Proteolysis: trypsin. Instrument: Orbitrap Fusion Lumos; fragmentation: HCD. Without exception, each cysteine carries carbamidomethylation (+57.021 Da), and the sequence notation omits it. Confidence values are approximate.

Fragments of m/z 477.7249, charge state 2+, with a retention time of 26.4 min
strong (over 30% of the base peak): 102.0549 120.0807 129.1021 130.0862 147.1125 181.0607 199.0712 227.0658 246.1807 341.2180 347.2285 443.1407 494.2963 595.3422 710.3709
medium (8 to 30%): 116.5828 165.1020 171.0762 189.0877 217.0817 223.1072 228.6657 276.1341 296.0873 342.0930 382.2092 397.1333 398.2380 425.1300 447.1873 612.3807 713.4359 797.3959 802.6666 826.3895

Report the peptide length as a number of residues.
Number of residues: 8.

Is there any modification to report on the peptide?
No reportable modification.

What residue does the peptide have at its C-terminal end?
It is lysine (K).

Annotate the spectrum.
147.1125	y1
246.1807	y2
347.2285	y3
494.2963	y4
595.3422	y5
710.3709	y6
129.1021	y1-H2O
130.0862	y1-NH3
227.0658	b2-H2O
342.0930	b3-H2O
443.1407	b4-H2O
102.0549	a1
217.0817	a2
120.0807	imm F

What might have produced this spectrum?
EDDTFTVK
Match confidence: confident

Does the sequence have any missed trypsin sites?
None present.